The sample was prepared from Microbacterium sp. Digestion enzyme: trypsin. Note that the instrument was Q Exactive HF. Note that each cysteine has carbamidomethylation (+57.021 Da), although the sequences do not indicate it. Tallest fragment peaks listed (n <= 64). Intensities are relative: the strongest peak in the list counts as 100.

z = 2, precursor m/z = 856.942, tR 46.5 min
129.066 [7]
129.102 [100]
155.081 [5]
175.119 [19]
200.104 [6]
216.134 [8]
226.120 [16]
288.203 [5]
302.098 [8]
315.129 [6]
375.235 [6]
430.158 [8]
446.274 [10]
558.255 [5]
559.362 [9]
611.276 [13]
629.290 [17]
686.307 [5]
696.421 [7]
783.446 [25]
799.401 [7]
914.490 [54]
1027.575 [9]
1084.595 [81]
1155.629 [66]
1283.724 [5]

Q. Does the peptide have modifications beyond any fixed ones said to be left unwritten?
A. No, none.

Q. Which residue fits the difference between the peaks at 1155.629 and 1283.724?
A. Delta = 128.095; match: lysine (K) (residue mass 128.095).

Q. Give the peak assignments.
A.
m/z 1084.595: y10
m/z 1155.629: y11
m/z 914.490: y8
m/z 783.446: y7
m/z 175.119: y1
m/z 629.290: b7
m/z 611.276: b7-H2O
m/z 446.274: y4
m/z 559.362: y5
m/z 1027.575: y9
m/z 302.098: int(ADD)
m/z 430.158: b5
m/z 129.066: b2
m/z 799.401: b9
m/z 696.421: y6
m/z 375.235: y3
m/z 200.104: b3
m/z 315.129: b4
m/z 686.307: b8
m/z 1283.724: y12
m/z 288.203: y2
m/z 558.255: b6

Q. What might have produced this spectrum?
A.
1. GAADDKAGIMSHIASIR	confident

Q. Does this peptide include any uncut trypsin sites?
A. The count is 1, after K6.

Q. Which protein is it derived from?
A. Dipeptidase (MLI01_10630, A0A4Y4B359, Microbacterium maritypicum), residues 152 to 168 (shared; other genes: 3).

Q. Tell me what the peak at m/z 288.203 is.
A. m/z 288.203 is y2: the last 2 residues (IR), charge 1+.